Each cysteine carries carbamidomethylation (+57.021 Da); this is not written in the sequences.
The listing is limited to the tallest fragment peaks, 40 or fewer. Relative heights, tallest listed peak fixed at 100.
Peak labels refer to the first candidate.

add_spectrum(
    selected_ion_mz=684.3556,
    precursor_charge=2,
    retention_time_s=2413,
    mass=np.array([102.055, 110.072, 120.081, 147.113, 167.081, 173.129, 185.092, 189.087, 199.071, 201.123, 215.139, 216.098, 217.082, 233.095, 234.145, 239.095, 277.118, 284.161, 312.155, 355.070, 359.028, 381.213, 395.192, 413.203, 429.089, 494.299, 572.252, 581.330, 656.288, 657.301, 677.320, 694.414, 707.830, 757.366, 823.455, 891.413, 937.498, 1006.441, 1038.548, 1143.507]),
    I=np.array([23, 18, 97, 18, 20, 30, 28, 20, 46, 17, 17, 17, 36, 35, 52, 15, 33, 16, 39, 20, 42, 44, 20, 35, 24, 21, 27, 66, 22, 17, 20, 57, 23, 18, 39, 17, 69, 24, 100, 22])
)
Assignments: 147.113 (y1 +K) | 234.145 (y2 +S) | 381.213 (y3 +F) | 494.299 (y4 +L) | 581.330 (y5 +S) | 694.414 (y6 +L) | 823.455 (y7 +E) | 937.498 (y8 +N) | 1038.548 (y9 +T) | 217.082 (b2 +ES) | 199.071 (b2-H2O) | 312.155 (b3-H2O) | 413.203 (b4-H2O) | 656.288 (b6-H2O) | 102.055 (a1) | 189.087 (a2) | 173.129 (internal-SI-CO) | 201.123 (internal-SI) | 215.139 (internal-IT) | 216.098 (internal-TN) | 120.081 (imm F)
Proposed peptide: ESITNELSLFSK [99%]
Molecular formula: C60H98N14O22 | Error: -1.0 ppm | Matched intensity: 66% | Backbone bonds with an ion: 10 of 11 | Source protein: Enhancer of mRNA-decapping protein 3 (EDC3, Q96F86) | Residues: 376-387 | Measured neutral mass: 1366.697 Da | Order not fixed by the main ion series: E1-S2

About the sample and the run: Sampled organism(s): Homo sapiens. Experimental condition: run type: fraction series; strain: Hep3B; material: cells; health: hepatocellular carcinoma; method: Q Exactive, data-dependent LC-MS/MS; fraction: fraction 6. The spectra were recorded with HCD fragmentation.